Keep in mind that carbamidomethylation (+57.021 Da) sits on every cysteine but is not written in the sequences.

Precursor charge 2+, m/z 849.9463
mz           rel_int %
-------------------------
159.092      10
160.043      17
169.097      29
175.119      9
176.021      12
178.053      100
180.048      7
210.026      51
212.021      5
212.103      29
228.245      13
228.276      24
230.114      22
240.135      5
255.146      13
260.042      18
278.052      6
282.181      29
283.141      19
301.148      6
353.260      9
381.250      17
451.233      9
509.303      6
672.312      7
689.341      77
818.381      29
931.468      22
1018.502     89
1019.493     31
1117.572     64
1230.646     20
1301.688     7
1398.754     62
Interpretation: AGTAPALVSLEPGTCVR
Match confidence: high
Competing matches: none close
Mods: only the fixed ones | Precursor mass error: +0.6 ppm | Explained intensity: 63% | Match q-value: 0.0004 | Measured neutral mass: 1697.878 Da | Residues the ladder does not order: A1-T3, P12-V16
Assignments: 169.10 [internal AP], 175.12 [y1], 212.10 [b3-H2O], 230.11 [b3], 240.14 [internal APA], 282.18 [internal PAL], 283.14 [b4-H2O], 301.15 [b4], 381.25 [internal PALV], 451.23 [b6-H2O], 672.31 [y6-NH3], 689.34 [y6], 818.38 [y7], 931.47 [y8], 1018.50 [y9], 1117.57 [y10], 1230.65 [y11], 1301.69 [y12], 1398.75 [y13]

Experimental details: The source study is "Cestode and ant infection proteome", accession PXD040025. organism=Temnothorax nylanderi. Digestion was done with trypsin. MS instrument: Q Exactive HF | fragmentation: HCD.